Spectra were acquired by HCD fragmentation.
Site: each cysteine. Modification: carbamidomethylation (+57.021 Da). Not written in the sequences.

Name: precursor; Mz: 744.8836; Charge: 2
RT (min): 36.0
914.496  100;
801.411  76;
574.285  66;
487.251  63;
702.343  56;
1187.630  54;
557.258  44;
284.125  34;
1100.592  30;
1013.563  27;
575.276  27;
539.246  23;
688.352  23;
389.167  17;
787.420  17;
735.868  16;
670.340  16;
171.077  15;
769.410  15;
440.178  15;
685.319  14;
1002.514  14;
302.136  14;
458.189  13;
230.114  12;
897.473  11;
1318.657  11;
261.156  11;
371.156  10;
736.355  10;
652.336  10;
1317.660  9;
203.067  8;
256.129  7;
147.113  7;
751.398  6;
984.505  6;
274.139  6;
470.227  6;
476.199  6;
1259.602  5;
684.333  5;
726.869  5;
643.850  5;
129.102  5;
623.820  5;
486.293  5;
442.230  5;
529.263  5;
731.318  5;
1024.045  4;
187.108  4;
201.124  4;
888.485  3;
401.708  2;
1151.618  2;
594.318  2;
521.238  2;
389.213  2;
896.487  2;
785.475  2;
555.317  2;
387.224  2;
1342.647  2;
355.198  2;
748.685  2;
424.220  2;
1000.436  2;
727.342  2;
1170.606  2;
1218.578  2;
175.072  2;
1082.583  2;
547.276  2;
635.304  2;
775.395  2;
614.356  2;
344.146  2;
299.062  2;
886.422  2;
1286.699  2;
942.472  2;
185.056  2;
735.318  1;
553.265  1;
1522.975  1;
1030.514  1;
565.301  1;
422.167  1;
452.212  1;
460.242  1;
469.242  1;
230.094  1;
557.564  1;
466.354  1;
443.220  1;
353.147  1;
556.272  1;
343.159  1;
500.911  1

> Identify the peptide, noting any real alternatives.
{"DSVSSVLVQSPENK": 0.99}

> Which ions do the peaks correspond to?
{"129.102": "y1-H2O", "147.113": "y1", "175.072": "a2", "185.056": "b2-H2O", "187.108": "internal SV", "203.067": "b2", "261.156": "y2", "274.139": "a3", "284.125": "b3-H2O", "302.136": "b3", "371.156": "b4-H2O", "387.224": "internal SSVL", "389.167": "b4", "458.189": "b5-H2O", "469.242": "y4-H2O", "470.227": "y4-NH3", "476.199": "b5", "487.251": "y4", "556.272": "y5-H2O", "557.258": "b6-H2O", "574.285": "y5", "594.318": "y11++", "643.850": "y12++", "670.340": "b7-H2O", "684.333": "y6-H2O", "685.319": "y6-NH3", "688.352": "b7", "702.343": "y6", "769.410": "b8-H2O", "787.420": "b8", "801.411": "y7", "896.487": "y8-H2O", "897.473": "b9-H2O", "914.496": "y8", "984.505": "b10-H2O", "1002.514": "b10", "1013.563": "y9", "1082.583": "y10-H2O", "1100.592": "y10", "1170.606": "y11-NH3", "1187.630": "y11", "1286.699": "y12", "1342.647": "b13"}

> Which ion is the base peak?
m/z 914.496 is assigned as y8, that is, the last 8 residues (LVQSPENK), charge 1+.

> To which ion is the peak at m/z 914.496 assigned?
m/z 914.496 corresponds to y8, i.e. the last 8 residues (LVQSPENK), charge 1+.

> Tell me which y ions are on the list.
y1, y2, y4, y5, y6, y7, y8, y9, y10, y11 and y12.